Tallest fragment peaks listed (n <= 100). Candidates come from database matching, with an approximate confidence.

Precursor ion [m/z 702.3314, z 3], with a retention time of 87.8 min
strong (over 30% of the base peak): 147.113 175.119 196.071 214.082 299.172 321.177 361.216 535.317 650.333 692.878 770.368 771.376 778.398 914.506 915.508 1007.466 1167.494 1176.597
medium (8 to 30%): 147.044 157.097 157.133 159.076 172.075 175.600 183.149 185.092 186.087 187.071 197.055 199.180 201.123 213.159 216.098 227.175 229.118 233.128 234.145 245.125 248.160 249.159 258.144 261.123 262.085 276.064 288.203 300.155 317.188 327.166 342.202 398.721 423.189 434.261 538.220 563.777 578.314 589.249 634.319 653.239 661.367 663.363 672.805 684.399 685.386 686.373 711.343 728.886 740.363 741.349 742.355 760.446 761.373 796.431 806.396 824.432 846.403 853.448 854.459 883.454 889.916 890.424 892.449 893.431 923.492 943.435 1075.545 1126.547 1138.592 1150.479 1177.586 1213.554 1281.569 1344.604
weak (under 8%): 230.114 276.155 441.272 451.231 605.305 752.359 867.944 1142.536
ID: [Acetyl]-NGLSPLHMAAQGDHVEC[Carbamidomethyl]VK
Match confidence: 0.85
Next best: none close
Modifications: acetylation on the N-terminus and carbamidomethylation on C17
Molecular formula: C88H141N27O29S2
Calculated monoisotopic mass: 2103.9830 Da
Explained intensity: 19%
Backbone bonds with an ion: 11 of 18
Protein's organism: Mus musculus
Observed mass: 2103.972 Da
Ions assigned: 147.113 [y1]; 186.087 [a2]; 196.071 [b2-H2O]; 197.055 [b2-NH3]; 214.082 [b2]; 299.172 [a3]; 327.166 [b3]; 634.319 [y5]; 672.805 [y12++]; 741.349 [y13++]; 771.376 [y6]; 846.403 [y15++]; 889.916 [y16++]; 892.449 [b8]; 943.435 [y8]; 1142.536 [y10]; 1213.554 [y11]; 1344.604 [y12]

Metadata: Origin (species): Mus musculus. The study asks whether activated Gαo directly binds effector proteins in the brain. Gαo complexes were immunopurified from mouse brain lysates pretreated with GDP or GTPγS, with control IgG immunoprecipitations as negative controls, in triplicate, and analysed by LC-MS/MS to find proteins enriched with active Gαo. The sample: material: whole brain lysate immunoprecipitate; treatment: control IgG IP; extract: gel plug in-gel tryptic digest. The enzyme used for digestion was trypsin. The spectra come from Q Exactive Plus, and fragmentation was by HCD.